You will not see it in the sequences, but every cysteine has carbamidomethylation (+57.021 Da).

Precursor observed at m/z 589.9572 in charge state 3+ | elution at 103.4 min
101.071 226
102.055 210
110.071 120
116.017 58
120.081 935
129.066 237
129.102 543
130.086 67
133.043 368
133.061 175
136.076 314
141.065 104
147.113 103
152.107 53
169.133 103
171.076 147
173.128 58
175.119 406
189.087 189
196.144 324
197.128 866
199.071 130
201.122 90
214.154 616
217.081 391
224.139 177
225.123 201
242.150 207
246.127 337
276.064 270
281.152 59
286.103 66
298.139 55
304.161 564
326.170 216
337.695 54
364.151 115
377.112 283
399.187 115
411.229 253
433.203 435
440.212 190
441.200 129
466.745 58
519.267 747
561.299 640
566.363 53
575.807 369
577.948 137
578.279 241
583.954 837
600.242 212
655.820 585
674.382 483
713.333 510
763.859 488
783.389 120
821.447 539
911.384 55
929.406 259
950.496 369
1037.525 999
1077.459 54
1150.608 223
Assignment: QLTDCISEFLKEER
How sure: almost certain, 99%
PTMs: only the fixed ones
Elemental formula: C75H122N20O27S
Calculated monoisotopic mass: 1766.8509 Da
Mass error: -0.6 ppm
Matched intensity: 76%
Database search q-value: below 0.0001
From protein: Ubiquitin carboxyl-terminal hydrolase 48 (Usp48, Q3V0C5)
What each peak is: 1037.525 is y8, 120.081 is imm F, 583.954 is prec-18^3, 519.267 is y8^2, 561.299 is y4, 214.154 is a2, 655.820 is y10^2, 304.161 is y2, 821.447 is y6, 713.333 is y11^2, 763.859 is y12^2, 674.382 is y5, 433.203 is y3, 175.119 is y1, 217.081 is int(TD), 575.807 is y9^2, 950.496 is y7, 133.043 is imm C(cam), 377.112 is int(TDC), 276.064 is int(DC), 929.406 is b8-18, 411.229 is y6^2, 101.071 is a1, 1150.608 is y9, 326.170 is b3-17, 600.242 is b5-18, 102.055 is imm E, 242.150 is b2, 225.123 is b2-17, 440.212 is b4-18, 189.087 is int(TD-28), 224.139 is b2-18, 199.071 is int(TD-18), 441.200 is b4-17, 364.151 is int(SEF), 201.122 is int(IS), 281.152 is y4^2, 173.128 is int(IS-28), 466.745 is y7-18^2, 337.695 is y5^2, 1077.459 is b9-17

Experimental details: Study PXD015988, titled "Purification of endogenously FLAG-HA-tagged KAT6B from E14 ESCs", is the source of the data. Source organism: Mus musculus. Recorded for this sample: strain: E14 embryonic stem cells; material: nuclear extract; genotype: endogenous N-terminal FLAG-HA-tagged Kat6b; treatment: FLAG affinity purification, bait KAT6B; extract: anti-FLAG pull-down eluate, in-gel trypsin digest. The protease used was trypsin. Spectra from Orbitrap Fusion Lumos, fragmentation method HCD.